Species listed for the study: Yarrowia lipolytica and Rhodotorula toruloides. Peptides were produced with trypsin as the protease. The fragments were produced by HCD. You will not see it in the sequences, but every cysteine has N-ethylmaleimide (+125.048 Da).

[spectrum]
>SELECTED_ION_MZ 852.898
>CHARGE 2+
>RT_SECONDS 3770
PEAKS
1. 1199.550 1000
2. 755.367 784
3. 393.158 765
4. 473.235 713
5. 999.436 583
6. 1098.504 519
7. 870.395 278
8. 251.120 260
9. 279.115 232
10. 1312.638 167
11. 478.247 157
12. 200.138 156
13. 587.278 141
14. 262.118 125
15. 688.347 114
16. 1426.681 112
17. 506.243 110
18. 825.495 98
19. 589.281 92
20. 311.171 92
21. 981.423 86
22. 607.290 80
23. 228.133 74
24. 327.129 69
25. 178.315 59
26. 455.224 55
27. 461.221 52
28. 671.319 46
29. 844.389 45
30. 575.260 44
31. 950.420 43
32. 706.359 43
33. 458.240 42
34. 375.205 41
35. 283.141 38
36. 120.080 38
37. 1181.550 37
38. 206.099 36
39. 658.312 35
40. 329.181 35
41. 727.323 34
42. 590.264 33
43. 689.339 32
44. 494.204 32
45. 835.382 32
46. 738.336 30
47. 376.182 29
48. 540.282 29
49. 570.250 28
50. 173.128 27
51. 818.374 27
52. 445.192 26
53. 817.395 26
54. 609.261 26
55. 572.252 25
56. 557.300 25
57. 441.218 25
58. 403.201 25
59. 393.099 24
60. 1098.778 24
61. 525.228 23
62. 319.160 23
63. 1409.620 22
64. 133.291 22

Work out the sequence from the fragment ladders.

The neutral mass of the precursor (m/z 852.898, 2+) is 1703.781 Da.

y series from the C-terminal end, starting value H2O + H+ (19.018):
y? 319.160: +300.142 = maybe H + Y, or N + W; order not shown
y? 376.182: +57.022 = G
y? 473.235: +97.053 = P
y? 587.278: +114.043 = N
y? 658.312: +71.034 = A
y? 755.367: +97.055 = P
y? 870.395: +115.028 = D
y? 999.436: +129.041 = E
y? 1098.504: +99.068 = V
y? 1199.550: +101.046 = T
y? 1312.638: +113.088 = L/I
y? 1426.681: +114.043 = N
Intact peptide (MH+) less the final y ion: 278.11 = maybe D + Y, or F + M; order not shown

b series | from N-terminus | start H+ (1.007):
b2 279.115: +278.108 = maybe D + Y, or F + M; order not shown
b3 393.158: +114.043 = N
b4 506.243: +113.085 = L/I
b5 607.290: +101.047 = T
b6 706.359: +99.069 = V
b8 950.420: +244.061 = maybe D + E; order not shown

Result: [gap 278.108]NLTVEDPANPG[gap 300.142], incomplete where a mass is shown. L is written for L/I.

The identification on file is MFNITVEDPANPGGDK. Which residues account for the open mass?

MF accounts for the 278.108 gap (calc. 278.109).
GDK accounts for the 300.142 gap (calc. 300.143).
The whole peptide comes to 1703.782 Da, against 1703.781 measured.

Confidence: secure, 99%
Annotated peaks: 120.080: imm. F; 200.138: internal NI-CO; 228.133: internal NI; 251.120: a2; 262.118: internal FN; 279.115: b2; 283.141: internal PAN; 311.171: internal NIT-H2O; 319.160: y3; 327.129: internal PGGD; 329.181: internal NIT; 375.205: internal FNI; 376.182: y4; 393.158: b3; 445.192: internal TVED; 455.224: y5-H2O; 473.235: y5; 478.247: a4; 506.243: b4; 570.250: y6-NH3; 587.278: y6; 589.281: b5-H2O; 590.264: b5-NH3; 607.290: b5; 658.312: y7; 688.347: b6-H2O; 706.359: b6; 738.336: y8-NH3; 755.367: y8; 817.395: b7-H2O; 818.374: b7-NH3; 844.389: prec-NH3++; 870.395: y9; 950.420: b8; 981.423: y10-H2O; 999.436: y10; 1098.504: y11; 1181.550: y12-H2O; 1199.550: y12; 1312.638: y13; 1426.681: y14